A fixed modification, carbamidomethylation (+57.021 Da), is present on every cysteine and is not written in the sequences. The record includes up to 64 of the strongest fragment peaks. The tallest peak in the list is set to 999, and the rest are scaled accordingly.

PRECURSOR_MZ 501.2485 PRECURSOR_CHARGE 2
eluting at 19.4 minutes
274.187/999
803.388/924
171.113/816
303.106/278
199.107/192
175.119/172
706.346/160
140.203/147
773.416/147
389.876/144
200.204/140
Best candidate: TPPTSEDVR - 99%
Formula: C41H68N12O17; Calculated monoisotopic mass: 1000.4825 Da; Mass error: -0.1 ppm; Intensity explained: 75%; Cleavages seen: 3 of 8; Stretches of unproven order: T1-P2, P3-D7
What each peak is: 171.113: a2 | 175.119: y1 | 199.107: b2 | 274.187: y2 | 803.388: y7

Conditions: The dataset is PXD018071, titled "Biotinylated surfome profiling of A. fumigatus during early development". Biological source: Aspergillus fumigatus CEA10. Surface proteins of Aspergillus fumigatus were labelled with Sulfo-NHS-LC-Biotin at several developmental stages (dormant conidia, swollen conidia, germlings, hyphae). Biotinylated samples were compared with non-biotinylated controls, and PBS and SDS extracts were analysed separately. Conditions of this sample: strain: CEA10; extract: SDS buffer extract. Enzymatic digestion was performed using trypsin. Mass spectrometer used: Q Exactive HF.